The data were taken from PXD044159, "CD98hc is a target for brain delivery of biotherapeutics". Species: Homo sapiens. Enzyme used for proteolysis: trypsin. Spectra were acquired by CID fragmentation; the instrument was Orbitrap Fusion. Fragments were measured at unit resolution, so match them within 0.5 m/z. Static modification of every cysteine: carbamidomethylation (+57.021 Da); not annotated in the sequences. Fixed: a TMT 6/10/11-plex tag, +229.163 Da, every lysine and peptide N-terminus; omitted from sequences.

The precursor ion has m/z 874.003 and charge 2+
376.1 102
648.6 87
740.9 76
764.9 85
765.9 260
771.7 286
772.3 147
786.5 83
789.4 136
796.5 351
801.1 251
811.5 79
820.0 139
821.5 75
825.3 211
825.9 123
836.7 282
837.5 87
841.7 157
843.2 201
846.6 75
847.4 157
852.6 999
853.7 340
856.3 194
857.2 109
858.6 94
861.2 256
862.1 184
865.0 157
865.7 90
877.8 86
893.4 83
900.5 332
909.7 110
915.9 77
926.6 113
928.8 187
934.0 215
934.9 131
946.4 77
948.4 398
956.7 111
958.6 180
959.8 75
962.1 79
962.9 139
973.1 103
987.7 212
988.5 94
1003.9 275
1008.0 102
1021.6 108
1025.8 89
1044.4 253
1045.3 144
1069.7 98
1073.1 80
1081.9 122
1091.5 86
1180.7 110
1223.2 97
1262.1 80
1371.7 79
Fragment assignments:
376.1: y1
789.4: y4
865.0: parent-18^2
958.6: b6
959.8: b6+i
1180.7: y7
1371.7: b9
Peptide: TVHLYDNWIK 90%
Modified residues: only the fixed ones; Formula: C77[13C]8H129N17[15N]2O20; Bonds covered: 3 of 9; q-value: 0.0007; Taxon: Homo sapiens; Order not fixed by the main ion series: T1-H3, L4-D6, N7-I9